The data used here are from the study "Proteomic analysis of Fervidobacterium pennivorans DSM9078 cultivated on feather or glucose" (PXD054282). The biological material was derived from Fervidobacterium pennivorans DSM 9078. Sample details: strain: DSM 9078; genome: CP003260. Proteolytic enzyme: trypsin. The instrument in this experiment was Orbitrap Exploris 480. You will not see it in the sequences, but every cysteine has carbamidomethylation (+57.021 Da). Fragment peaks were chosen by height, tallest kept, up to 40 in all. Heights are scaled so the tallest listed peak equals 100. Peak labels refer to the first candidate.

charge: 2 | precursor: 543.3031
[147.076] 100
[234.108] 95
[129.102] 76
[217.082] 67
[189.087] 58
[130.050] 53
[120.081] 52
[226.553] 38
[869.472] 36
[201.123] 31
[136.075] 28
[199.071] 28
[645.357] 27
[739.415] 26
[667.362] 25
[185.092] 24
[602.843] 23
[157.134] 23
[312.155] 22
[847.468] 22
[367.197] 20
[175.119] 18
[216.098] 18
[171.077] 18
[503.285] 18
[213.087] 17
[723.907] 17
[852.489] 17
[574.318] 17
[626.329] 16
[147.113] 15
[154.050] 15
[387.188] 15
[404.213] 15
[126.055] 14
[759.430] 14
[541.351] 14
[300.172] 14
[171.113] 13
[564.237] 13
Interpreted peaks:
147.076 → y1
234.108 → y2
213.087 → b2
312.155 → b3
626.329 → b5
739.415 → b6
130.050 → y1-NH3
216.098 → y2-H2O
217.082 → y2-NH3
185.092 → a2
541.351 → internal KWLL
Candidate: DPVKWLLSQ
Posterior probability: 99%
PTMs: none
Theoretical neutral mass: 1084.5917 Da
Error: -0.0 ppm
Intensity explained: 39%
Bonds covered: 6 of 8
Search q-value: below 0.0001
Protein match: ABC-type dipeptide transport system, periplasmic component (Ferpe_1462, H9UDD8)
Residues: 180-188
Measured neutral mass: 1084.592 Da
Cleavage: one end was not made by the enzyme